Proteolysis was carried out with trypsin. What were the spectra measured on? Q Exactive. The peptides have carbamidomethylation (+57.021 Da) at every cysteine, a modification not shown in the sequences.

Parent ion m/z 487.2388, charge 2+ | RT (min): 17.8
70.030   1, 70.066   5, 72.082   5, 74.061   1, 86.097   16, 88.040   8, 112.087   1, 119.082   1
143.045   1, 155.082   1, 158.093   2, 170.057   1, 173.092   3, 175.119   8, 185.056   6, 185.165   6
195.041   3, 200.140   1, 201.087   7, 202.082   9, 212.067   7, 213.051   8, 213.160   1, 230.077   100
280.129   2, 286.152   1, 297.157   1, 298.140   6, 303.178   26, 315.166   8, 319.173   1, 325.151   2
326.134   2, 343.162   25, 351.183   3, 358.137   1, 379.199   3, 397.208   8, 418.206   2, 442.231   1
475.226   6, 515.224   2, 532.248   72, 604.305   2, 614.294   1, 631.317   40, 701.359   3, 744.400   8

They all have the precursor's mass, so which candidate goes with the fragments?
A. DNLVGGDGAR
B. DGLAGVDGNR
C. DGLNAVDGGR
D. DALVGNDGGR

A, i.e. DNLVGGDGAR. Matched fragment ions of the b and y series: 10 for A, 1 for B, 1 for C and 1 for D.

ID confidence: very strong, 99%
Peak assignments:
- b2, 230.08
- y6, 532.25
- y7, 631.32
- y3, 303.18
- b3, 343.16
- immonium L/I, 86.10
- a2, 202.08
- b2-NH3, 213.05
- a3, 315.17
- y1, 175.12
- y8, 744.40
- a1, 88.04
- b2-H2O, 212.07
- y5, 475.23
- int. LV-CO, 185.17
- immonium V, 72.08
- y6-NH3, 515.22
- b3-NH3, 326.13
- y1-NH3, 158.09
- b3-H2O, 325.15
- y4, 418.21
- y3-NH3, 286.15
- immonium R-NH3, 112.09
- y7-NH3, 614.29
- b4, 442.23
- int. LV, 213.16